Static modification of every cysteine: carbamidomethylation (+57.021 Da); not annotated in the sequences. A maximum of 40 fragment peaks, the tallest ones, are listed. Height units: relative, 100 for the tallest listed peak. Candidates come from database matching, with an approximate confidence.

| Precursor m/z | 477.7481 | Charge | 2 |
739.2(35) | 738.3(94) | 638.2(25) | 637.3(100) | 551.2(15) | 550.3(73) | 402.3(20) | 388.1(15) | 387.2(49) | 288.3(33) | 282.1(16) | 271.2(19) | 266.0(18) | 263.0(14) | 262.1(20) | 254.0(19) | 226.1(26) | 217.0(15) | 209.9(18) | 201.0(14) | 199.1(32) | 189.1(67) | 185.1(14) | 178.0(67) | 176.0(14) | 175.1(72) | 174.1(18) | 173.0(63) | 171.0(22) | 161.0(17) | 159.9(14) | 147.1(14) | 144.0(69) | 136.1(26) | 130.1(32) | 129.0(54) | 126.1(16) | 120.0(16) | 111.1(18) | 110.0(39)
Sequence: DTTSYVLR
Confidence in the match: 99%
PTMs: none
Error: -0.2 ppm
Explained intensity: 51%
Backbone bonds with an ion: 6 of 7
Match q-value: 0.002
Observed mass: 953.482 Da
Residues the ladder does not order: D1-T2
Fragment ions: {"imm Y": 136.1, "y1": 175.1, "a2": 189.1, "b2-H2O": 199.1, "b2": 217.0, "y2-NH3": 271.2, "y2": 288.3, "y3": 387.2, "y3 isotope": 388.1, "y4": 550.3, "y4 isotope": 551.2, "y5": 637.3, "y5 isotope": 638.2, "y6": 738.3, "y6 isotope": 739.2}

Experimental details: Peptides were produced with trypsin as the protease. Frag. method: HCD. MS2 resolution: low (0.5 m/z tolerance).